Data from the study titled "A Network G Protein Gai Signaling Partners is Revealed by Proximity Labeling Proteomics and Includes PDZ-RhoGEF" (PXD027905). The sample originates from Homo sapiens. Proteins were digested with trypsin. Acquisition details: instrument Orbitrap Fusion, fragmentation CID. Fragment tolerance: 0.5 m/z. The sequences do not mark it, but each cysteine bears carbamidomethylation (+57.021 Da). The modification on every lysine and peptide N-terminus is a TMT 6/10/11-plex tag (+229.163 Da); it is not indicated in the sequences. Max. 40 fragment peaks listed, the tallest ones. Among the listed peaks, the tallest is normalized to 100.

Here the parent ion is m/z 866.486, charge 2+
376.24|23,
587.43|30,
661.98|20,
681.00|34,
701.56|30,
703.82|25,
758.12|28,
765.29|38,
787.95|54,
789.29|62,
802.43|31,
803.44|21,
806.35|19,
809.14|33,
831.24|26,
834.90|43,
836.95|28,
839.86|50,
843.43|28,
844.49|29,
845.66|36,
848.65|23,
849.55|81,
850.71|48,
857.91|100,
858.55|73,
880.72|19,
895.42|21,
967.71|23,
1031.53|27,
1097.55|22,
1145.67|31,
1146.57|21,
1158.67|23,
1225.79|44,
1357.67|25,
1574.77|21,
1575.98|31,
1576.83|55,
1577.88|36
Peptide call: KNHEEEMK
P(correct): 0.98
Modified residues: only the fixed ones
Elemental formula: C66[13C]12H129N16[15N]3O22S
Theoretical neutral mass: 1730.9594 Da
Bond coverage: 5 of 7
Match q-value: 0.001
Neutral mass: 1730.957 Da
Residues whose order the peaks leave open: H3-E4
Fragment annotation:
m/z 376.24: y1
m/z 587.43: b1
m/z 701.56: b2
m/z 765.29: y4
m/z 857.91: precursor-H2O^2+
m/z 967.71: b4
m/z 1031.53: y6
m/z 1145.67: y7
m/z 1146.57: y7 M+1
m/z 1225.79: b6